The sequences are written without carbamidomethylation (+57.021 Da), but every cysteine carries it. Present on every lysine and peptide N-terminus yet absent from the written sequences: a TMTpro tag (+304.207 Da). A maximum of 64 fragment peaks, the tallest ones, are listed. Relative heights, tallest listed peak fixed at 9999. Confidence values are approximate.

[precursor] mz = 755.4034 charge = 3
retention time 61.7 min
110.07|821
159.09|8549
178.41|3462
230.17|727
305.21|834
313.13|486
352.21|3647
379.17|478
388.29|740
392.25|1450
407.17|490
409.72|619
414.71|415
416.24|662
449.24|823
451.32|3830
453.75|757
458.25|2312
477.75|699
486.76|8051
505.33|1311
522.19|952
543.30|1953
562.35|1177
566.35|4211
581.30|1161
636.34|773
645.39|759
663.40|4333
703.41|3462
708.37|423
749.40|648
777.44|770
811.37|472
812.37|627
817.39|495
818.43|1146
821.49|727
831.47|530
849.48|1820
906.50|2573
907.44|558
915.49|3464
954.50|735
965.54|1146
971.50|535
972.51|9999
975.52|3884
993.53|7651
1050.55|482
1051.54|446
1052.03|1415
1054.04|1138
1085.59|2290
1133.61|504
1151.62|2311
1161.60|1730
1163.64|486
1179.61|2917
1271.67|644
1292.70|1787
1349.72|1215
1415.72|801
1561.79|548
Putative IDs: {"SLGTWGSWIGPDHDK": "99%"}
Formula: C91[13C]14H156N22[15N]4O29
Precursor mass error: +0.0 ppm
Matched intensity: 85%
Cleavages seen: 14 of 14
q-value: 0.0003
Protein: Glucosidase 2 subunit beta (PRKCSH, P14314)
Location: 445-459
Measured neutral mass: 2263.188 Da
Identified fragments: 451.32 y1 +K, 566.35 y2 +D, 703.41 y3 +H, 352.21 y3^2, 818.43 y4 +D, 409.72 y4^2, 915.49 y5 +P, 458.25 y5^2, 972.51 y6 +G, 486.76 y6^2, 1085.59 y7 +I, 543.30 y7^2, 1271.67 y8 +W, 636.34 y8^2, 1415.72 y10 +GS, 708.37 y10^2, 392.25 b1 +S, 505.33 b2 +L, 562.35 b3 +G, 663.40 b4 +T, 849.48 b5 +W, 906.50 b6 +G, 993.53 b7 +S, 1179.61 b8 +W, 1292.70 b9 +I, 1349.72 b10 +G, 1561.79 b12 +PD, 907.44 b14^2 +HD, 449.24 y5-H2O^2, 954.50 y6-H2O, 477.75 y6-H2O^2, 645.39 b4-H2O, 831.47 b5-H2O, 975.52 b7-H2O, 1161.60 b8-H2O, 821.49 a5, 965.54 a7, 1151.62 a8, 749.40 precursor-H2O^3, 407.17 int. GPDH, 110.07 imm(H), 159.09 imm(W), 305.21 tag ion

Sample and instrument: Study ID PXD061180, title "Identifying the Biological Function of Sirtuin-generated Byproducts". Sampled organism(s): Homo sapiens. Conditions of this sample: strain: HCT116; material: cell lysate; extract: soluble fraction after 48-58 °C heat gradient; multiplexed treatments: water control, O-acetyl-ADP-ribose, ADP-ribose, nicotinamide, NAD, AMP (1 mM each). Digestion: trypsin. Acquisition details: instrument Orbitrap Fusion Lumos, fragmentation HCD.